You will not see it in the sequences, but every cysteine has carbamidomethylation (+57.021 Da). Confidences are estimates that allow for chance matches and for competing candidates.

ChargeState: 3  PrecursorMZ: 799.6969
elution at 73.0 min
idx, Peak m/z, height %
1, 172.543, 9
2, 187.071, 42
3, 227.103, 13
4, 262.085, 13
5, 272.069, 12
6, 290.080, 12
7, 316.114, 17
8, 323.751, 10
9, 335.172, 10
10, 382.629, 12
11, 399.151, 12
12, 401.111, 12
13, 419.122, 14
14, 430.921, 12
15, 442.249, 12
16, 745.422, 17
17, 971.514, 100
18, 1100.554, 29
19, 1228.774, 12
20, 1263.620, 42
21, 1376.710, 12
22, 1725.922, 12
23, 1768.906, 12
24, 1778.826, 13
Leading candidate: DAETSVECEIYEPEAAEAQKK 0.90
Modifications: only the fixed ones | Calculated mass: 2396.0690 Da | Matched intensity: 75% | Observed mass: 2396.069 Da | Stretches of unproven order: D1-A2, T4-E9, P13-E14, A15-K21
Peak labels: 187.07: b2, 227.10: EP internal, 262.09: EC-CO internal, 272.07: EC-H2O internal, 290.08: EC internal, 316.11: b3, 399.15: b4-H2O, 401.11: ECE-H2O internal, 419.12: ECE internal, 745.42: y7, 971.51: y9, 1100.55: y10, 1263.62: y11, 1376.71: y12

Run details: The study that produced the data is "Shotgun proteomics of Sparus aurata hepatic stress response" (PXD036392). The specimen is from Sparus aurata. Digest: trypsin. The experiment used Q Exactive as its mass spectrometer.